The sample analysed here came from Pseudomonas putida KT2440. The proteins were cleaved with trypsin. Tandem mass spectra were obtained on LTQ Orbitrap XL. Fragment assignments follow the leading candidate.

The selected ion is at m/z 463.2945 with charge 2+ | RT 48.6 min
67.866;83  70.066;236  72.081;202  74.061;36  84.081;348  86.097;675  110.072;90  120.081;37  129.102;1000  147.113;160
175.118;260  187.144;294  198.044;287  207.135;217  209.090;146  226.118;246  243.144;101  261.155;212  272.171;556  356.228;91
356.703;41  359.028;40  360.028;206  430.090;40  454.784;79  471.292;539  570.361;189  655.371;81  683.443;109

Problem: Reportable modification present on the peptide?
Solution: None.

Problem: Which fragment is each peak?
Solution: 129.102 (y1-H2O), 86.097 (imm. L/I), 471.292 (y4), 84.081 (imm. K-NH3), 226.118 (b2-NH3), 70.066 (imm. P), 261.155 (y2), 72.081 (imm. V), 570.361 (y5), 147.113 (y1), 683.443 (y6), 243.144 (b2), 356.228 (b3), 454.784 (parent-NH3++)

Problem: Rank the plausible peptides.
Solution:
  NKLVPINK	99%

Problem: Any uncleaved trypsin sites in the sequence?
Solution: 1 (after K2).

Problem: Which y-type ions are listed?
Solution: y1, y2, y4, y5 and y6.

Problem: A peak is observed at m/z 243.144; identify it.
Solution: For m/z 243.144, the assignment is b2: the first 2 residues (NK), charge 1+.